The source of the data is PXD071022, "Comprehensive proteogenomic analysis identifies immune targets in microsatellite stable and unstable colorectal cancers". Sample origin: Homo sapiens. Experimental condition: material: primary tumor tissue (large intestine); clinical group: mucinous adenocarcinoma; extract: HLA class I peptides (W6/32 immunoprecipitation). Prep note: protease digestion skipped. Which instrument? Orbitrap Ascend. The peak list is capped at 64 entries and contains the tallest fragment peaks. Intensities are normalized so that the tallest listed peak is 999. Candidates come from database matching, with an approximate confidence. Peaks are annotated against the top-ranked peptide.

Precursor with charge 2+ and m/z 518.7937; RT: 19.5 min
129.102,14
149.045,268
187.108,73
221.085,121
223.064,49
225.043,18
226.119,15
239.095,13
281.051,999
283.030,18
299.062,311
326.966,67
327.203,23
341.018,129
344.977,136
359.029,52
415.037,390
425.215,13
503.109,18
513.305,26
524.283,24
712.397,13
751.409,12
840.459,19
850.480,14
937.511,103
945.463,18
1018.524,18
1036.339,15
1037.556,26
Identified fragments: 187.108 [y2] | 513.305 [y5] | 524.283 [b5] | 712.397 [y7] | 840.459 [y8] | 850.480 [b8] | 937.511 [y9]
Leading candidate: VPQAQPTKPA, 0.90
Calculated mass: 1035.5713 Da
Precursor error: +1.5 ppm
Bond coverage: 5 of 9
Protein match: Double-stranded RNA-binding protein Staufen homolog 1 (STAU1, O95793)
Location: 356-365
Taxon: Homo sapiens
Neutral mass: 1035.573 Da
Residues the ladder does not order: A4-Q5, P6-K8, P9-A10